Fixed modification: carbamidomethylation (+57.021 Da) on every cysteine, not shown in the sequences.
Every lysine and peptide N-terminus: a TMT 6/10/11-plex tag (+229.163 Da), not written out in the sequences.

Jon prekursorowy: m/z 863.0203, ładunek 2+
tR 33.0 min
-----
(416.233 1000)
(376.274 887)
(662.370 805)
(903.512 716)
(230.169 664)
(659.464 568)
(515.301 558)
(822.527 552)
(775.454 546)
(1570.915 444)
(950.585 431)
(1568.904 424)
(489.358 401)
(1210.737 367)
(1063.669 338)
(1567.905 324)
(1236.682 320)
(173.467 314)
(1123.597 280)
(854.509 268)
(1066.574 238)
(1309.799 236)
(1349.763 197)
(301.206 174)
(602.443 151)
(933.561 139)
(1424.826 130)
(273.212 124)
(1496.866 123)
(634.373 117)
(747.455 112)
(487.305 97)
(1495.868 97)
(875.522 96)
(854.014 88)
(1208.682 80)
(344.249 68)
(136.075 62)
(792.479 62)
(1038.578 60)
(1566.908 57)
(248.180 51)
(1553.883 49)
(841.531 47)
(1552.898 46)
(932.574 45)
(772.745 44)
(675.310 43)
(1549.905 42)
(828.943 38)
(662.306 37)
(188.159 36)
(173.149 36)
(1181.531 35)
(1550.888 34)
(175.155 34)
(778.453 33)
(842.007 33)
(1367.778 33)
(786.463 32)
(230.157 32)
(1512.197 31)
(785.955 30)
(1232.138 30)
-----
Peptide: ADVFLQYGLIK
Probability: 99%
Monoisotopic mass: 1724.0278 Da
Error: -1.0 ppm
Intensity explained: 80%
Protein: Amidohydrolase-related domain-containing protein (CTHT_0019320, G0S318)
Stretches of unproven order: none
Identified fragments:
- 376.274: y1
- 489.358: y2
- 602.443: y3
- 659.464: y4
- 822.527: y5
- 950.585: y6
- 1063.669: y7
- 1210.737: y8
- 1309.799: y9
- 1424.826: y10
- 301.206: b1
- 416.233: b2
- 515.301: b3
- 662.370: b4
- 775.454: b5
- 903.512: b6
- 1066.574: b7
- 1123.597: b8
- 1236.682: b9
- 1349.763: b10
- 933.561: y6-NH3
- 273.212: a1
- 487.305: a3
- 634.373: a4
- 747.455: a5
- 875.522: a6
- 1038.578: a7
- 1208.682: a9
- 854.014: p-H2O 2+
- 854.509: p-NH3 2+
- 136.075: imm. Y
- 230.169: cleaved tag

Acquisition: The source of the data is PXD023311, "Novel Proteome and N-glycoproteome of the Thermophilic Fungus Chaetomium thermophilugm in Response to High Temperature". The sample originates from Thermochaetoides thermophila. The proteins underwent trypsin digestion. Peptides were fragmented with HCD and the spectra were recorded on Q Exactive Plus.